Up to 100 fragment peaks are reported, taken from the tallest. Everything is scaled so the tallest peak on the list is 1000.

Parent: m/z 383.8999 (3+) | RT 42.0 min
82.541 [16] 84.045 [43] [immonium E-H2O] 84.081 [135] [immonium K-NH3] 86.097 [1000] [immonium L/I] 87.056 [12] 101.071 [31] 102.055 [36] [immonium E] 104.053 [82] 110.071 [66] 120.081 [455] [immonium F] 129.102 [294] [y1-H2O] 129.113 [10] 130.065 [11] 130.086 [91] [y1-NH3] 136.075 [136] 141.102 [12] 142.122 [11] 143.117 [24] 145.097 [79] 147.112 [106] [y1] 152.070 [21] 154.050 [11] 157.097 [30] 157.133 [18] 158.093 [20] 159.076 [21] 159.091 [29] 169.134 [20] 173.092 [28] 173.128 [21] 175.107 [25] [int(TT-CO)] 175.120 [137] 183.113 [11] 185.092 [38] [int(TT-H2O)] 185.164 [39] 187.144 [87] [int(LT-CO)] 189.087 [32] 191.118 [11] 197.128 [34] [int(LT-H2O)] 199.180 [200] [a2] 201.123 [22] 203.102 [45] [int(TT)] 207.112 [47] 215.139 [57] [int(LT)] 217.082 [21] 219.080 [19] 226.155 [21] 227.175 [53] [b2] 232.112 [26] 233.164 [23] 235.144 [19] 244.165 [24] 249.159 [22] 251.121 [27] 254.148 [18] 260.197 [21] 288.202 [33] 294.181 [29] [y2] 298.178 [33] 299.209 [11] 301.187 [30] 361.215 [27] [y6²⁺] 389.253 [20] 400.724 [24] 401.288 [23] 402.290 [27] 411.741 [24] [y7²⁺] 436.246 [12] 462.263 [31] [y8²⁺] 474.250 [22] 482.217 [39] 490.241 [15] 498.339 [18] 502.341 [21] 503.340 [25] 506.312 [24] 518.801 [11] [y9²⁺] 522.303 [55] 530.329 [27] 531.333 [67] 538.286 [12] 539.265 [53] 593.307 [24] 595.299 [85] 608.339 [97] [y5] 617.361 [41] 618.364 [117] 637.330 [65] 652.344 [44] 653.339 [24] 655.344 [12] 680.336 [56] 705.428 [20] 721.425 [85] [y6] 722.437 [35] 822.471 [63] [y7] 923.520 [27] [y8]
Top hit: ILTTLGEKFK
Assignment confidence: 99%
PTMs: none
Chemical formula: C54H92N12O15
Monoisotopic mass: 1148.6805 Da
Precursor mass error: -2.3 ppm
Bond coverage: 7 of 9
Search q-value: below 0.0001
Organism: Nasonia vitripennis
Measured neutral mass: 1148.678 Da
Order not shown by the fragments: G6-K8

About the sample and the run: The sample comes from Nasonia vitripennis. Proteolysis: trypsin. Spectra from Q Exactive HF.